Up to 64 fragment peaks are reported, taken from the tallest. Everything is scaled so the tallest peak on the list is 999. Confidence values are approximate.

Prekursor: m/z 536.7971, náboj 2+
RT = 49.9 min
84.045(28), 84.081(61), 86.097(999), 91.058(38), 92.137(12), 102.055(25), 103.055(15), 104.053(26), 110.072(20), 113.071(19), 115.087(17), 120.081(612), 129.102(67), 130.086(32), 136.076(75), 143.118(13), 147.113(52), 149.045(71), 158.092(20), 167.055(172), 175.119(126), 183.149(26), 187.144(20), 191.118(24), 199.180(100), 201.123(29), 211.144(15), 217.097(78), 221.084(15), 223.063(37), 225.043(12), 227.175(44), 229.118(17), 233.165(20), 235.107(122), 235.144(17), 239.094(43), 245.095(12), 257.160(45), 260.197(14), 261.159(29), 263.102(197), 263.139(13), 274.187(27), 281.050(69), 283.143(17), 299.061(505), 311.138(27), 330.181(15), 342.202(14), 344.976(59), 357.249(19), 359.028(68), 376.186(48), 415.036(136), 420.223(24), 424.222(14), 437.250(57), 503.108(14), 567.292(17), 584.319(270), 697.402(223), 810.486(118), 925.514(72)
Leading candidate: FDIIFYVR
Confidence: near certain
Modifications: none | Formula: C54H77N11O12 | Calculated mass: 1071.5753 Da | Matched intensity: 65% | Protein match: PD-(D/E)XK nuclease family transposase (RIL182_01510, C7GHI6) | Position in protein: 100-107
Peak identities:
175.119,y1 +R
274.187,y2 +V
437.250,y3 +Y
584.319,y4 +F
697.402,y5 +I
810.486,y6 +I
925.514,y7 +D
263.102,b2 +FD
376.186,b3 +I
158.092,y1-NH3
257.160,y2-NH3
420.223,y3-NH3
567.292,y4-NH3
245.095,b2-H2O
235.107,a2
199.180,int(II-CO)
201.123,int(DI-CO)
227.175,int(II)
229.118,int(DI)
233.165,int(IF-CO)
235.144,int(YV-CO)
261.159,int(IF)
263.139,int(YV)
283.143,int(FY-CO)
311.138,int(FY)
342.202,int(DII)
424.222,int(IFY)
86.097,imm L/I
120.081,imm F
136.076,imm Y

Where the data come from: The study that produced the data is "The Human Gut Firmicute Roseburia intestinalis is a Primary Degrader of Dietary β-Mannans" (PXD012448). The sample was sourced from Roseburia intestinalis L1-82. The protease here was trypsin. Fragmentation by HCD; spectra measured on Q Exactive.